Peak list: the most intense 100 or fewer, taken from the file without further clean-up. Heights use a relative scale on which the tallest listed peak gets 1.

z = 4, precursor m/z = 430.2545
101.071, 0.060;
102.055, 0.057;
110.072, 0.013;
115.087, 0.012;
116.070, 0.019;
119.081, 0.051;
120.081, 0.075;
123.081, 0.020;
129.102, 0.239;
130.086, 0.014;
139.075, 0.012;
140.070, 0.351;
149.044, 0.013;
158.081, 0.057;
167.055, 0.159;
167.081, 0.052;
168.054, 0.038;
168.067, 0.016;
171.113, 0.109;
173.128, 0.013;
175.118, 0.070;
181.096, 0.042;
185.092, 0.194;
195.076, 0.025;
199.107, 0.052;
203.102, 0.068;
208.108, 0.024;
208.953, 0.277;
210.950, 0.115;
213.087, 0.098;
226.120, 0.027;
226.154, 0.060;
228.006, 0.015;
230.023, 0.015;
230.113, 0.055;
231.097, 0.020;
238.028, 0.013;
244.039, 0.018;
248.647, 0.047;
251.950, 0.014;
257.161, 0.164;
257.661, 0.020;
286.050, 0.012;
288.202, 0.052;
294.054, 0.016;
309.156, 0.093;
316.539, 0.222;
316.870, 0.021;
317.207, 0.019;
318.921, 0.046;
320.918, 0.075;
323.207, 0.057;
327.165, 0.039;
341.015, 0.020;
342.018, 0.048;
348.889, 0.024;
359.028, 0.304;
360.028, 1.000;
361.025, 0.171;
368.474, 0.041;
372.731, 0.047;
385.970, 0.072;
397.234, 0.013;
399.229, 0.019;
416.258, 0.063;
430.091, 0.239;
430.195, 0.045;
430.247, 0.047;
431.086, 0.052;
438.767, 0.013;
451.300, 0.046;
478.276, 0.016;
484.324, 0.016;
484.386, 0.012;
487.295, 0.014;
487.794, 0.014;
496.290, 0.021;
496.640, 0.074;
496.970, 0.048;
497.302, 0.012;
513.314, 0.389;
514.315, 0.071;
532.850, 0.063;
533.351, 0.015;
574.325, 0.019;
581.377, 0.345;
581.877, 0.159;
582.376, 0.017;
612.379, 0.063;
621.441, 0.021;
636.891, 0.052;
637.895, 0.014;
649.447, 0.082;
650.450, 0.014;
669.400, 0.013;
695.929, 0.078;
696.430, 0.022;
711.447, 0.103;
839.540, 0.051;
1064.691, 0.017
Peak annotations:
- 513.314: y4
- 581.377: y10 2+
- 257.161: y4 2+
- 581.877: y10 2+ iso1
- 711.447: y6
- 213.087: b2-H2O
- 309.156: internal PTQ-H2O
- 695.929: y12 2+
- 496.640: y13 3+
- 514.315: y4 iso1
- 175.118: y1
- 203.102: a2
- 416.258: y3
- 532.850: y9 2+
- 612.379: y5
- 101.071: immonium Q
- 102.055: a1
- 323.207: internal PPK
- 288.202: y2
- 636.891: y11-NH3 2+
- 839.540: y7
- 496.970: y13 3+ iso1
- 248.647: y4-NH3 2+
- 372.731: y13 4+
- 451.300: internal PPKK
- 327.165: internal PTQ
- 696.430: y12 2+ iso1
- 496.290: y4-NH3
- 231.097: b2
- 257.661: y4 2+ iso1
- 399.229: y3-NH3
- 582.376: y10 2+ iso2
- 1064.691: y9
- 484.324: y8 2+
- 533.351: y9 2+ iso1
- 497.302: y13 3+ iso2
Sequences that fit:
1) ETPTQPPKKVVPQLR (0.99)
Modified residues: none
Formula: C77H132N22O22
Precursor mass error: +0.1 ppm
Matched intensity: 35%
Bonds covered: 12 of 14
Residues the ladder does not order: E1-T2, T4-Q5

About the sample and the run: The sample comes from Homo sapiens. Enzyme used for proteolysis: trypsin. The data were collected using HCD fragmentation.